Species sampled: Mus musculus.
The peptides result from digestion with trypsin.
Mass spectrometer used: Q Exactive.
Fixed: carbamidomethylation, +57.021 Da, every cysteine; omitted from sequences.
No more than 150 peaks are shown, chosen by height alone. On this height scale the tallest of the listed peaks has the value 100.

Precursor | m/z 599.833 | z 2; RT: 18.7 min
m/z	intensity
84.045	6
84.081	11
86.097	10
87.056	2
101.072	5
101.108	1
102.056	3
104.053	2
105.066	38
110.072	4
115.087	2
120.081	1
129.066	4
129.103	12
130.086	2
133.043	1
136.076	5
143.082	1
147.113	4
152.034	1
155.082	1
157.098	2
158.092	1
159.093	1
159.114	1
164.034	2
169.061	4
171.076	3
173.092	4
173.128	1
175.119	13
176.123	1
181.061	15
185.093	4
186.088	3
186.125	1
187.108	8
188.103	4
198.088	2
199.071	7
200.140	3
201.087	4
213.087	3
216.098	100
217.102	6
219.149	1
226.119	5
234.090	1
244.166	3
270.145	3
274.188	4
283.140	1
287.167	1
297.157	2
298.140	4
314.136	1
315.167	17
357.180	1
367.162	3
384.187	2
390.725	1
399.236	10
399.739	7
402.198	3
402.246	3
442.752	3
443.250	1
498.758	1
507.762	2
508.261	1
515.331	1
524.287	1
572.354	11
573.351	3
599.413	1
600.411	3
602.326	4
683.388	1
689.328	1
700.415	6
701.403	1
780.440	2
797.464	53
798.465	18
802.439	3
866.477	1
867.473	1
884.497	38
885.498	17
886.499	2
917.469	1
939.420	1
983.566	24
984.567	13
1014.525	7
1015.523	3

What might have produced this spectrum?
{"SQVSPQGLQVR": "99%"}

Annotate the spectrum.
84.045 Q-NH3 immonium
86.097 L/I immonium
101.072 Q immonium
157.098 internal-SP-CO
158.092 y1-NH3
159.114 internal-VS-CO
175.119 y1
176.123 y1 iso1
185.093 internal-SP
186.088 internal-QG
187.108 internal-VS
188.103 a2
198.088 b2-H2O
199.071 b2-NH3
216.098 b2
217.102 b2 iso1
226.119 internal-PQ
274.188 y2
283.140 internal-PQG
297.157 b3-H2O
298.140 b3-NH3
315.167 b3
384.187 b4-H2O
390.725 y7-NH3²⁺
399.236 y7²⁺
399.739 y7²⁺ iso1
402.198 b4
402.246 y3
442.752 y8²⁺
443.250 y8²⁺ iso1
515.331 y4
524.287 internal-PQGLQ
572.354 y5
683.388 y6-NH3
700.415 y6
780.440 y7-NH3
797.464 y7
798.465 y7 iso1
866.477 y8-H2O
884.497 y8
885.498 y8 iso1
886.499 y8 iso2
983.566 y9
984.567 y9 iso1

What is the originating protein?
Integrin beta-4 (Itgb4, A2A863), residues 100 to 110.

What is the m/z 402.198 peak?
That's b4 at m/z 402.198, in other words the first 4 residues (SQVS), charge 1+.

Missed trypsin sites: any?
Count: 0.